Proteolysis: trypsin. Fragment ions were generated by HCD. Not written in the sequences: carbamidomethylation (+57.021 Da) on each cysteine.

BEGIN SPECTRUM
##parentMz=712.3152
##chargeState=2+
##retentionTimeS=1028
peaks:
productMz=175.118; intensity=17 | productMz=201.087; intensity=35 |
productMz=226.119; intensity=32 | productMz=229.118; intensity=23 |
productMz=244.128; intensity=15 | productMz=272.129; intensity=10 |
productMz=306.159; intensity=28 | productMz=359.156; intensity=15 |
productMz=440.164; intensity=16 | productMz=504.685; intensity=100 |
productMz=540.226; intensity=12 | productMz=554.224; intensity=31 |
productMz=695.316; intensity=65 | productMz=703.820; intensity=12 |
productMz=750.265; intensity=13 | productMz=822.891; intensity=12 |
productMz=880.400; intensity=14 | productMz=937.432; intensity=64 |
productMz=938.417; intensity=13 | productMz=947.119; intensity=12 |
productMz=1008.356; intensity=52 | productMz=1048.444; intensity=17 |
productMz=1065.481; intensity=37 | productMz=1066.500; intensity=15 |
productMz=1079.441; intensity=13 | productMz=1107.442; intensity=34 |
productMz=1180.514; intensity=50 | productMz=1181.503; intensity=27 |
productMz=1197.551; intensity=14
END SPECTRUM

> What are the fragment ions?
mz,ion
175.118,y_1
306.159,y_2
695.316,y_5
880.400,y_7
937.432,y_8
1065.481,y_9
1180.514,y_10
244.128,b_2
359.156,b_3
1048.444,y_9-NH3
226.119,b_2-H2O

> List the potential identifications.
DKDQGGQPYEMR - 0.99

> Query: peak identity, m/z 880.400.
m/z 880.400 represents y_7, namely the last 7 residues (GQPYEMR), charge 1+.

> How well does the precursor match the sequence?
From the calculated m/z, 712.3172, an error of -2.8 ppm follows.

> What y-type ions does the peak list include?
y1, y2, y5, y7, y8, y9 and y10.